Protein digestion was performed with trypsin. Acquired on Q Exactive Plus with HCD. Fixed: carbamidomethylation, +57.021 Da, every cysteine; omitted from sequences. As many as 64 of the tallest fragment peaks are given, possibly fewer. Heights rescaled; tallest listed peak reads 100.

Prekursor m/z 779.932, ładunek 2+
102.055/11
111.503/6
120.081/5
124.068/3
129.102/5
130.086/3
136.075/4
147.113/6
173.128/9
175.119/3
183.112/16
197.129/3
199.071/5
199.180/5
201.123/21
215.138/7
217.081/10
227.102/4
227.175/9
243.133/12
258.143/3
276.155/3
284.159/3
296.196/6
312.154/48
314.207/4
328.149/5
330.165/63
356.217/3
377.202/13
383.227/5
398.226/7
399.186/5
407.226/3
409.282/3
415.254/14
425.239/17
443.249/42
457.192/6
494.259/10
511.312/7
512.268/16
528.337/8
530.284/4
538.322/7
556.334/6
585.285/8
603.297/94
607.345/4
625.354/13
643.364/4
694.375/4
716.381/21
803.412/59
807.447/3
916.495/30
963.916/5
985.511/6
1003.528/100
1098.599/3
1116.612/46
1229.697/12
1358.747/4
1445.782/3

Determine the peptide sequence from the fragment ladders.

The neutral mass is 1557.849 Da for the 2+ precursor at m/z 779.932.

y fragments, read from the C-terminus, starting with one water and one proton (19.018):
y1 147.113: +128.095 = K
y2 276.155: +129.042 = E
y3 377.202: +101.047 = T
y5 603.297: +226.095 = a gap that may be E + P (this step gives no order)
y6 716.381: +113.084 = L/I
y7 803.412: +87.031 = S
y8 916.495: +113.083 = L/I
y9 1003.528: +87.033 = S
y10 1116.612: +113.084 = L/I
y11 1229.697: +113.085 = L/I
y12 1358.747: +129.050 = E
y13 1445.782: +87.035 = S
Gap between the last y ion and the whole peptide (MH+): 113.07 = L/I

b series, N-terminal end first, starting from the mass of a proton (1.007):
b2 201.123: +200.116 = a gap that may be L/I + S, or T + V (this step gives no order)
b3 330.165: +129.042 = E
b4 443.249: +113.084 = L/I
b5 556.334: +113.085 = L/I
b6 643.364: +87.030 = S

So far the sequence reads LSELLSLSL[226.095 Da]TEK, with masses in place of the unread parts. Mass does not tell L from I, so L stands for either.

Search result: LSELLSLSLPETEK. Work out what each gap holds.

PE accounts for the 226.095 gap (calc. 226.095).
The whole peptide comes to 1557.850 Da, against 1557.849 measured.

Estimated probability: 99%
Labelled peaks: y1 (147.113), y2 (276.155), y3 (377.202), y5 (603.297), y6 (716.381), y7 (803.412), y8 (916.495), y9 (1003.528), y10 (1116.612), y11 (1229.697), y12 (1358.747), y13 (1445.782), b2 (201.123), b3 (330.165), b4 (443.249), b5 (556.334), b6 (643.364), y1-H2O (129.102), y1-NH3 (130.086), y2-H2O (258.143), y5-H2O (585.285), y9-H2O (985.511), y10-H2O (1098.599), b2-H2O (183.112), b3-H2O (312.154), b4-H2O (425.239), b5-H2O (538.322), b6-H2O (625.354), a2 (173.128), a4 (415.254), a5 (528.337), internal-SE-H2O (199.071), internal-LL-CO (199.180), internal-EL-CO (215.138), internal-SE (217.081), internal-PE (227.102), internal-LL (227.175), internal-EL (243.133), internal-LLS-H2O (296.196), internal-LLS (314.207), internal-PET (328.149), internal-ELL (356.217), internal-PETE (457.192), imm E (102.055)